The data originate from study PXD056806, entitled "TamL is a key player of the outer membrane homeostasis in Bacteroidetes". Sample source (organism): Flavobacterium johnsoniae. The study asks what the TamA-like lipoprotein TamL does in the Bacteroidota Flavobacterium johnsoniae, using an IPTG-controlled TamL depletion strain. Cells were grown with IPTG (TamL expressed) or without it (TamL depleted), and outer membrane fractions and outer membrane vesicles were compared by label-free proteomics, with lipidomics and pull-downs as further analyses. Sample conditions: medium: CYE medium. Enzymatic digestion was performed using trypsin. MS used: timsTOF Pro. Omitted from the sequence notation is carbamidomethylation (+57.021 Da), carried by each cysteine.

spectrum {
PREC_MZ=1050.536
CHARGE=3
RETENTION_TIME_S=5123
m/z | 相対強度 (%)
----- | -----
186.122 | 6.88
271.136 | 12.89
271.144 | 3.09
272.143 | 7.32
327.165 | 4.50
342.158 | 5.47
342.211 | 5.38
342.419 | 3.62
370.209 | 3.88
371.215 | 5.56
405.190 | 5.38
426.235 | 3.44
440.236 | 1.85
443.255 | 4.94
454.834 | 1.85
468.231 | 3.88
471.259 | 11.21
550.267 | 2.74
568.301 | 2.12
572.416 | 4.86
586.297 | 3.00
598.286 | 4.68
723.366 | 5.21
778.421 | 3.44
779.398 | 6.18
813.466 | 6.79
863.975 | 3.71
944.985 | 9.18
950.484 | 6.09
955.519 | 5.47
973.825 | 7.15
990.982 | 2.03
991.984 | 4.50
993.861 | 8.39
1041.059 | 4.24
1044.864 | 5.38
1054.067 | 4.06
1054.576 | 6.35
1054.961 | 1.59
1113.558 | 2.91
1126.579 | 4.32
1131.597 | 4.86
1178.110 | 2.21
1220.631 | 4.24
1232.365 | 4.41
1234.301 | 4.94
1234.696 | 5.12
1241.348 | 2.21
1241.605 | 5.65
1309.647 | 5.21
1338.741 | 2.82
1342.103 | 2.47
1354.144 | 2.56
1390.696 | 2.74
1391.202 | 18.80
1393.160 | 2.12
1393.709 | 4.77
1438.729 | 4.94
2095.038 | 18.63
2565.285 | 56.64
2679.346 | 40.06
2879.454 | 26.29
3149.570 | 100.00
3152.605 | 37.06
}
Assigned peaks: 778.421: y13(2+), 2565.285: y22, 2679.346: y23 +N, 1390.696: y24(2+) +T, 2879.454: y25 +V, 271.144: b3 +GNV, 370.209: b4 +V, 471.259: b5 +T, 342.211: a4, 1044.864: parent-NH3(3+), 3149.570: parent
Interpretation: GNVVTNPGDLMYYGIDATIKYSFQELIK - about even, 60% or anything else - about even, 40%